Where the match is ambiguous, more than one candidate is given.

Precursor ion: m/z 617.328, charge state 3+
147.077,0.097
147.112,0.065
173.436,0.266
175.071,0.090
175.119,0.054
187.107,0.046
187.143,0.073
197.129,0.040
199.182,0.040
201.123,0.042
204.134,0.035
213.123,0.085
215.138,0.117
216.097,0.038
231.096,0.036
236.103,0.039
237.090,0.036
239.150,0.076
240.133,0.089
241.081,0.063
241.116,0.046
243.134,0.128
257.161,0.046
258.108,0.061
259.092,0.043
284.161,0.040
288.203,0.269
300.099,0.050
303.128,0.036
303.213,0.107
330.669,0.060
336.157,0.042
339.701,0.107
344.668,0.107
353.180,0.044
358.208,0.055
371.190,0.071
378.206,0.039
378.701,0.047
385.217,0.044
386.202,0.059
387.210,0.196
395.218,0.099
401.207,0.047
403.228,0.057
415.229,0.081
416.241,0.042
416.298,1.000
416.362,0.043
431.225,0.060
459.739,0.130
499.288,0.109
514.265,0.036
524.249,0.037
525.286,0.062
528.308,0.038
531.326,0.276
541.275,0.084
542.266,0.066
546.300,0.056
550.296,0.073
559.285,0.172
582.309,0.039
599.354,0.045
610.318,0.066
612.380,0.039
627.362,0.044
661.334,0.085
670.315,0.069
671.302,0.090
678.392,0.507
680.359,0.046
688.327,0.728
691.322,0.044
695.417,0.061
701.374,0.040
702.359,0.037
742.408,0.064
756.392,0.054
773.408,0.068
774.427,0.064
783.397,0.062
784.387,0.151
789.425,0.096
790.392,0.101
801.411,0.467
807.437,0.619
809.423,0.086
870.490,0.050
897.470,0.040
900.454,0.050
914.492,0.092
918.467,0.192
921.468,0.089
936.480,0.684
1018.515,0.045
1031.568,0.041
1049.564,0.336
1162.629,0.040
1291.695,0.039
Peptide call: SSQKQEILEEFDIRK (prob. 99%)
Molecular formula: C80H132N22O28; Bonds covered: 13 of 14; Protein: Lon protease (lon, Q180E4); Protein positions: 183-197; Precursor neutral mass: 1848.962 Da; Residues whose order the peaks leave open: none
Marked peaks: 147.08: a(2) | 147.11: y(1) | 175.07: b(2) | 215.14: int EI-CO | 216.10: int SQ | 231.10: int EE-CO | 241.08: int EE-H2O | 243.13: int EI | 257.16: y(4)-H2O++ | 258.11: int QE | 259.09: int EE | 303.13: b(3) | 303.21: y(2) | 336.16: b(6)-NH3++ | 339.70: y(5)++ | 344.67: b(6)++ | 353.18: int QEI-H2O | 371.19: int QEI | 385.22: int QKQ | 386.20: int KQE | 395.22: y(6)-H2O++ | 401.21: b(7)++ | 403.23: a(4) | 416.30: y(3) | 431.23: b(4) | 459.74: y(7)-H2O++ | 499.29: int KQEI | 514.27: int QKQE | 525.29: y(8)++ | 531.33: y(4) | 541.28: b(5)-H2O | 559.29: b(5) | 670.32: b(6)-H2O | 671.30: b(6)-NH3 | 678.39: y(5) | 688.33: b(6) | 701.37: y(11)-H2O++ | 774.43: y(12)++ | 783.40: b(7)-H2O | 784.39: b(7)-NH3 | 789.43: y(6)-H2O | 801.41: b(7) | 807.44: y(6) | 897.47: b(8)-NH3 | 914.49: b(8) | 918.47: y(7)-H2O | 936.48: y(7) | 1049.56: y(8) | 1291.70: y(10)

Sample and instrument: The biological source of the sample is Clostridioides difficile 630. Sample conditions: strain: 630; material: cell lysate; extract: RNA-bait pull-down eluate (streptavidin beads). Protein digestion was performed with trypsin. Note that the data were acquired on Orbitrap Fusion with HCD fragmentation.